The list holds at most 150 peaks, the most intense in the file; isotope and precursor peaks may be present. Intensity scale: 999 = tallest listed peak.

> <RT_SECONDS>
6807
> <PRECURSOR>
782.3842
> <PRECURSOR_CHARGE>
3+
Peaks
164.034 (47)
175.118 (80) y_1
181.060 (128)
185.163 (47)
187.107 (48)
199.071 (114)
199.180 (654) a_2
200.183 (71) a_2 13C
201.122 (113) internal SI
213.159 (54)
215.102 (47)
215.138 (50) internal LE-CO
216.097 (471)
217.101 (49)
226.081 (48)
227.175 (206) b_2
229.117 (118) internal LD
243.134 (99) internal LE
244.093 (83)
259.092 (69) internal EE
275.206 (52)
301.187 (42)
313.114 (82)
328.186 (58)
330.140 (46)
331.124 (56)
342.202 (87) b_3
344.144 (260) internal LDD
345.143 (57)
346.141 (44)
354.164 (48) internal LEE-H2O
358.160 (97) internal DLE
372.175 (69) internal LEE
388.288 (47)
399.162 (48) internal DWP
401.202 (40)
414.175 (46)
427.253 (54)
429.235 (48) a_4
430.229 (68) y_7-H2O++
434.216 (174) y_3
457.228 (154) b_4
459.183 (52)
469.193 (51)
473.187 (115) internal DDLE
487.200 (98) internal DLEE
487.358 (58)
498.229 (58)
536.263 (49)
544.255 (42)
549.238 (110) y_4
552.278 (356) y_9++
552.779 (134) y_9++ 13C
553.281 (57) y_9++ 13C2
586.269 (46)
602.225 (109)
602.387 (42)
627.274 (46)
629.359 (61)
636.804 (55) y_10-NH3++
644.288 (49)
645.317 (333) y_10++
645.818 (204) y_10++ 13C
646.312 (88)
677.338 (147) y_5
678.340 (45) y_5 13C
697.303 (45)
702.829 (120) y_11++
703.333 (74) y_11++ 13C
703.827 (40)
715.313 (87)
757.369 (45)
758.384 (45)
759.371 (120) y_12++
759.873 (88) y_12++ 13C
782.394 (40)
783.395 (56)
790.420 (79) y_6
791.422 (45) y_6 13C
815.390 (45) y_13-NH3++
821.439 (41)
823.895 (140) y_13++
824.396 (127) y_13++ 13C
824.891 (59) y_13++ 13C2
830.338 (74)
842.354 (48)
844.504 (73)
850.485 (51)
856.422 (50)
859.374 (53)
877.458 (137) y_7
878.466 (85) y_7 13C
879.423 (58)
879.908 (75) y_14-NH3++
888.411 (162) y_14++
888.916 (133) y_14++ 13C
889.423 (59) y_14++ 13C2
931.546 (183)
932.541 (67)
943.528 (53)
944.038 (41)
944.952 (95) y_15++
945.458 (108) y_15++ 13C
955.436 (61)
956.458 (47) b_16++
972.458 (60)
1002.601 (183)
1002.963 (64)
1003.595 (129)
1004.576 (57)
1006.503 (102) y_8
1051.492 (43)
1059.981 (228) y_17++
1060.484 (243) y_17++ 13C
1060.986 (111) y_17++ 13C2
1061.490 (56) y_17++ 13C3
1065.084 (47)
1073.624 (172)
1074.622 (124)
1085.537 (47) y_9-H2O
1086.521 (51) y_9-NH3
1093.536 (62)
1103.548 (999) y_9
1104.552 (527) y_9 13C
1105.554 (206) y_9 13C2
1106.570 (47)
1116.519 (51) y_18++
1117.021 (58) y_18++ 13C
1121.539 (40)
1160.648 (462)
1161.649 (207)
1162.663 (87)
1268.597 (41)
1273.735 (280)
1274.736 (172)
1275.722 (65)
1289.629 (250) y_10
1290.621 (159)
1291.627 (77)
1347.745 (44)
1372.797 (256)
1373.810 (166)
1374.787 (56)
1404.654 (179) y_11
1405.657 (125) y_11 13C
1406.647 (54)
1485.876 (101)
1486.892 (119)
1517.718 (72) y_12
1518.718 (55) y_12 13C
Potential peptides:
  LLDDLEELDWPESIKDMQR (99%)
Mods: none | Calculated monoisotopic mass: 2344.1257 Da | Intensity explained: 57% | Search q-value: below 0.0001 | Source protein: Leucine--tRNA ligase (leuS, A0ABM5M0D6) | Taxon: Bacillus atrophaeus | Measured neutral mass: 2344.131 Da
Likely also present: SQNESVDVIVISAASELDVIKK [z=3] - b_2 216.097, y_2 275.206, b_3 330.140, y_3 388.288, b_4 459.183, y_4 487.358, y_5 602.387, b_8 859.374, y_8 931.546, b_9 972.458, y_11 1160.648, y_12 1273.735, y_13 1372.797, y_14 1485.876

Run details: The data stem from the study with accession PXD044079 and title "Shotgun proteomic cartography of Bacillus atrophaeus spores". The sample was taken from Bacillus atrophaeus ATCC 9372. Spore proteins briefly migrated on SDS-PAGE, excised as a single band, trypsin digested, and analysed by LC-MS/MS on a Q Exactive HF. Sample details: strain: ATCC 9372; material: spores; extract: SDS-PAGE single band, trypsin digest. Enzyme used for proteolysis: trypsin. Run on Q Exactive HF.